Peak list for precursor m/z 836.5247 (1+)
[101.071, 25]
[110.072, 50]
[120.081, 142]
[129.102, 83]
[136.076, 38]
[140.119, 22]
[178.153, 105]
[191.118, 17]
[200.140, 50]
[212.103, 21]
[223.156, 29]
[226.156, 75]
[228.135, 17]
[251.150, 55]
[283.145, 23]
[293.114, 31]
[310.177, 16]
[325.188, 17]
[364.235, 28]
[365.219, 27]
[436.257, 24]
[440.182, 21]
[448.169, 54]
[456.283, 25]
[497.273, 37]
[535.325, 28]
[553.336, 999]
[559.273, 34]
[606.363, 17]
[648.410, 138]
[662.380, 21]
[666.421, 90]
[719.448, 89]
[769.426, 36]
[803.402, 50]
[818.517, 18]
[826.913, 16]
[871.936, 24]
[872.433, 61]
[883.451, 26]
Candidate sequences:
#1 VALPPGLAV	0.95
Molecular formula: C40H69N9O10 | Theoretical neutral mass: 835.5167 Da | Matched intensity: 54% | Bond coverage: 6 of 8 | Protein match: MMS19 nucleotide excision repair protein homolog (MMS19, Q96T76)
Ion assignments:
365.22 → int LPPG
436.26 → int PPGLA
456.28 → y5
535.33 → b6
553.34 → y6
648.41 → b7
666.42 → y7
719.45 → b8
818.52 → precursor-H2O

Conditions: Sample: Homo sapiens. Recorded for this sample: strain: ECN90 beta-cell line; material: pancreatic beta cells; treatment: interferon-alpha; fraction: even HPLC fractions pool. Digestion enzyme: none used. Mass spectrometer: Q Exactive HF.